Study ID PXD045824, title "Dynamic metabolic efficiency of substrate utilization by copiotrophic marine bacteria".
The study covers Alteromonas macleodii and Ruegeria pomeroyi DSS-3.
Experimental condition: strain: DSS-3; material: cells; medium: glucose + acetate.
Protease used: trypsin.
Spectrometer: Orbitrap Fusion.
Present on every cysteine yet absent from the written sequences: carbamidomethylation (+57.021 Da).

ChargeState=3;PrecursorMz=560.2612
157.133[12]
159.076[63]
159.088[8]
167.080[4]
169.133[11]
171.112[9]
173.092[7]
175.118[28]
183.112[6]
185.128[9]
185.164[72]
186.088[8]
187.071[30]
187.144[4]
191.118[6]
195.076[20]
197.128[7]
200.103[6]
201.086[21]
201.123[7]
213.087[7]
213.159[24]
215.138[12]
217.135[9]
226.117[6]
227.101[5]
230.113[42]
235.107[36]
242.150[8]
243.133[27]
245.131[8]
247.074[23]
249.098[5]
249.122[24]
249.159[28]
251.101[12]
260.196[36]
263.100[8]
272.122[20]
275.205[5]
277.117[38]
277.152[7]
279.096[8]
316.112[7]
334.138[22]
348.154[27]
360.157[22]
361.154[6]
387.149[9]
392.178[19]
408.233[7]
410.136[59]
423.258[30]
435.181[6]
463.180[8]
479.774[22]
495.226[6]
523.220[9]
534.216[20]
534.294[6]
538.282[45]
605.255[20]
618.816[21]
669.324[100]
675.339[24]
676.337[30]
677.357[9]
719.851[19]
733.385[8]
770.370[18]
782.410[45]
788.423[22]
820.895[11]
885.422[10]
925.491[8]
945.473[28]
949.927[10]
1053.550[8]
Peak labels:
- 260.196: y2 +LK
- 423.258: y3 +Y
- 538.282: y4 +D
- 669.324: y5 +M
- 782.410: y6 +L
- 945.473: y7 +Y
- 187.071: b2 +DA
- 334.138: b3 +F
- 463.180: b4 +E
- 534.216: b5 +A
- 605.255: b6 +A
- 159.076: a2
- 272.122: EAA internal
- 348.154: AFE internal
- 360.157: LMD internal
- 392.178: DYL internal
- 410.136: MDY internal
- 523.220: YLMD internal
ID: DAFEAAEYLMDYLK
Reliability: very high
Modifications: none
Chemical formula: C77H111N15O25S
Calculated mass: 1677.7596 Da
Error: +1.3 ppm
Bonds covered: 11 of 13
Species: Ruegeria pomeroyi